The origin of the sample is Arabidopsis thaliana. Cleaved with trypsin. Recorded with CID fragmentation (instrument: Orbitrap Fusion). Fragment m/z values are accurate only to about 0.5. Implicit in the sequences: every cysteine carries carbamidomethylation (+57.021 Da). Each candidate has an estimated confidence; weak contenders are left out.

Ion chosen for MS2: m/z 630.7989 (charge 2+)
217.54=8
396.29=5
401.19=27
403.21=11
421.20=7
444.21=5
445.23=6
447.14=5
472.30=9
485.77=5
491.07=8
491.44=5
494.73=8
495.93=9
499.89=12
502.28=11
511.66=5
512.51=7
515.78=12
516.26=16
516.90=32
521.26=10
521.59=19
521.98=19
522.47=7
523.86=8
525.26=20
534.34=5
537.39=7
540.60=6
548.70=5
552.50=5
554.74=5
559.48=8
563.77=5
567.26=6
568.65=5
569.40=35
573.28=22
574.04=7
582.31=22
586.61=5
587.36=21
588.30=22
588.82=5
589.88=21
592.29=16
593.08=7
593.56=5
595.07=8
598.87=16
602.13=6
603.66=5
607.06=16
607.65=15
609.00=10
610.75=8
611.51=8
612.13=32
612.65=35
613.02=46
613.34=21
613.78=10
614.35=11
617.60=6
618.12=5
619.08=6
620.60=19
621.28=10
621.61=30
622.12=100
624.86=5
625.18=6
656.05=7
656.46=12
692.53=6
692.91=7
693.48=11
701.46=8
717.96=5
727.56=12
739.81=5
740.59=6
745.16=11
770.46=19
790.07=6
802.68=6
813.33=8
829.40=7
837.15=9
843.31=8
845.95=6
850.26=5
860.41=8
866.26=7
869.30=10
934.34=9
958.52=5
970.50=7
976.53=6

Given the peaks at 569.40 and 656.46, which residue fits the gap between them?
Peak-to-peak difference 87.06; matches serine (S), residue mass 87.03.

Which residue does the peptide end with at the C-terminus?
Arginine, R.

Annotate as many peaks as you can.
[(401.19, "y(3)"), (472.30, "y(4)"), (569.40, "y(5)"), (656.46, "y(6)"), (770.46, "y(7)"), (499.89, "y(9)++"), (860.41, "b(8)"), (587.36, "b(5)-H2O"), (588.30, "b(5)-NH3"), (622.12, "prec-H2O++")]

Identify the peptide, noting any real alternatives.
FDEVNSPAPER
Confidence in the match: near certain
Alternative assignments: -

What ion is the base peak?
Ion prec-H2O++ is the peak at m/z 622.12: the whole peptide after loss of water.

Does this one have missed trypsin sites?
No site was missed.